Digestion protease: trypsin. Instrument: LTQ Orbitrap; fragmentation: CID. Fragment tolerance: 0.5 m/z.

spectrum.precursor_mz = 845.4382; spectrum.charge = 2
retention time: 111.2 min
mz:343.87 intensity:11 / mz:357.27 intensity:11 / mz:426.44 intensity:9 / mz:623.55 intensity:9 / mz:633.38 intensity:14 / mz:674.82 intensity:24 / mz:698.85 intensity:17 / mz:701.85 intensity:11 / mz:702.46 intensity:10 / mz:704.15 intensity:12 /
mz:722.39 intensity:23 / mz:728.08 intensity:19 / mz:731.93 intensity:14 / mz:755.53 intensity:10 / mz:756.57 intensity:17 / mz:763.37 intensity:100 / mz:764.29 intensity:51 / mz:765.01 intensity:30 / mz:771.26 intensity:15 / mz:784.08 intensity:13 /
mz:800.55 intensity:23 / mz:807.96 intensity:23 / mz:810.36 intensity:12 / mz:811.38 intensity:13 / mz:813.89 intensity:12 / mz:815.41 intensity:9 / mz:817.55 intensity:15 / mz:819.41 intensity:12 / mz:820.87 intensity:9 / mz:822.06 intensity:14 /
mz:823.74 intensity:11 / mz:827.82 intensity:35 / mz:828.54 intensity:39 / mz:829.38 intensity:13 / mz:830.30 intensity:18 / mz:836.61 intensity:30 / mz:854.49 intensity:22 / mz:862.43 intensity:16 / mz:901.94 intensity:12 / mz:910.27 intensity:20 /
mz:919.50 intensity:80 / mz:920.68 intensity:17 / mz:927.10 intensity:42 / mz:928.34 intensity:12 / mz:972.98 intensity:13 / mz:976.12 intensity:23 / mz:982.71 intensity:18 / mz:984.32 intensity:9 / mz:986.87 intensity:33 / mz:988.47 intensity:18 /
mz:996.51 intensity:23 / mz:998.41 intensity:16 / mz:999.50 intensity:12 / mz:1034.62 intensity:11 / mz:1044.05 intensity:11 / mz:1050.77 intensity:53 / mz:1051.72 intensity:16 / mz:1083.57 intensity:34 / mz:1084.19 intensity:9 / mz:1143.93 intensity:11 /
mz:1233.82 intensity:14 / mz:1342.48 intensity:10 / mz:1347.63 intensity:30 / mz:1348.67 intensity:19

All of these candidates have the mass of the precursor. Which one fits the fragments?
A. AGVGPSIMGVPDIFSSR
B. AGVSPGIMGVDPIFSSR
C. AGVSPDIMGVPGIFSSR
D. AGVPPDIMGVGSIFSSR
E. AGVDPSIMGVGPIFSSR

AGVDPSIMGVGPIFSSR, listed as E. How many b and y ions does each candidate match? 3 for A, 4 for B, 9 for C, 3 for D and 12 for E.

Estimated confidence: firm
Fragment assignments:
ion	m/z
y14 2+	731.93
y7	763.37
y7 M+1	764.29
b8	771.26
b9-H2O or y16 2+	810.36
b9	828.54
b9 M+1	829.38
p-H2O 2+	836.61
y8	862.43
y9	919.50
y9 M+1	920.68
b11	984.32
y10	1050.77
y10 M+1	1051.72
y13	1347.63
y13 M+1	1348.67